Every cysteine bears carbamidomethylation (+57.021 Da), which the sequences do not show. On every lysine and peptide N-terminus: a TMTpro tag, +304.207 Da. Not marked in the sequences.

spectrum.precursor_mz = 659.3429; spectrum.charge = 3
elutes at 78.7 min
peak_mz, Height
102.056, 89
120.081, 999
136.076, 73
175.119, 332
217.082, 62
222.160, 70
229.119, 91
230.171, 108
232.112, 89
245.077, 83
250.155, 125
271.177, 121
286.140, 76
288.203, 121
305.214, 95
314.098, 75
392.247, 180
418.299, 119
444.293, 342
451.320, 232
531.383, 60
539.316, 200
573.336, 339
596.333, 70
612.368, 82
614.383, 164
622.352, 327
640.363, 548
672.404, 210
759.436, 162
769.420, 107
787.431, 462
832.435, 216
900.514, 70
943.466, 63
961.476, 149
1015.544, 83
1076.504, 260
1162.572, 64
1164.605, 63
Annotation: {"y1 +R": 175.119, "y2 +L": 288.203, "y4 +GV": 444.293, "y5 +E": 573.336, "y6 +V": 672.404, "y7 +C": 832.435, "y8 +E": 961.476, "y9 +D": 1076.504, "b1 +S": 392.247, "b2 +F": 539.316, "b3 +T": 640.363, "b4 +F": 787.431, "b5 +I": 900.514, "b6 +D": 1015.544, "y2-NH3": 271.177, "y8-H2O": 943.466, "b3-H2O": 622.352, "b4-H2O": 769.420, "a3": 612.368, "a4": 759.436, "internal DE-CO": 217.082, "internal ID": 229.119, "internal DE": 245.077, "internal VEG": 286.140, "immonium E": 102.056, "immonium F": 120.081, "intact tag": 305.214}
Peptide matches:
1. SFTFIDECVEGVLR	very strong
Modifications: only the fixed ones; Chemical formula: C82[13C]7H139N19[15N]2O27S; Calculated mass: 1975.0046 Da; From protein: GDP-mannose 3,5-epimerase (At5g28840, Q93VR3); Protein's organism: Arabidopsis thaliana

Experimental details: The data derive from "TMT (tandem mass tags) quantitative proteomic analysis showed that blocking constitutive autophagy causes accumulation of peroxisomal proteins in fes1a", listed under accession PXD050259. Sample: Arabidopsis thaliana. Sample details: material: seedlings; medium: MS solid medium. Proteolysis was carried out with trypsin. MS instrument: Q Exactive HF | fragmentation: HCD.